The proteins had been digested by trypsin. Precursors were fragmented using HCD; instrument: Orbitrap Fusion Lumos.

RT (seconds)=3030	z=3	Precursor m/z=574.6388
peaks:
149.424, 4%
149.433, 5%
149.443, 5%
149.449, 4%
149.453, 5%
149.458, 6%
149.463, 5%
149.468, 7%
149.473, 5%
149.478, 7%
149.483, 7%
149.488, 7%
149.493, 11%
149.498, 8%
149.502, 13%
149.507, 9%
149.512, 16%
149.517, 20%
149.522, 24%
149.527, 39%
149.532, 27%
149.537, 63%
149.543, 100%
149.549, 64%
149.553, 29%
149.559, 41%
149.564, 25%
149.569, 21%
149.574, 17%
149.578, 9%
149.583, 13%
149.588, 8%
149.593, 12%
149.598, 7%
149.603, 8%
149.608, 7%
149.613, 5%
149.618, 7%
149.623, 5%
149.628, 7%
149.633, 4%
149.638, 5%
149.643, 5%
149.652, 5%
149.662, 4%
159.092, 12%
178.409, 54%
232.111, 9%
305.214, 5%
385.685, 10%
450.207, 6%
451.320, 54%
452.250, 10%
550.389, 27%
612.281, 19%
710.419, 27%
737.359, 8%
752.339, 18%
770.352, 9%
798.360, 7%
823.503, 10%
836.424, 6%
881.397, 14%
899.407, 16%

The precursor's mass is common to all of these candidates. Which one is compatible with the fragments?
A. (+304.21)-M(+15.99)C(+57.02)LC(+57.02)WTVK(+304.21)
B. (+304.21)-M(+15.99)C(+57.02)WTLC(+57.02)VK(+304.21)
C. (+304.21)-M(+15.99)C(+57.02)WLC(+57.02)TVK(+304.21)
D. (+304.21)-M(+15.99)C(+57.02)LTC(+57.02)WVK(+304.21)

Pick B, (+304.21)-M(+15.99)C(+57.02)WTLC(+57.02)VK(+304.21). Matched b and y ions: 4 for A, 8 for B, 5 for C and 4 for D.

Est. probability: 0.99
Identified fragments: 451.32 -> y1 | 550.39 -> y2 | 710.42 -> y3 | 823.50 -> y4 | 452.25 -> b1 | 612.28 -> b2 | 798.36 -> b3 | 899.41 -> b4 | 881.40 -> b4-18 | 159.09 -> immonium W | 305.21 -> intact tag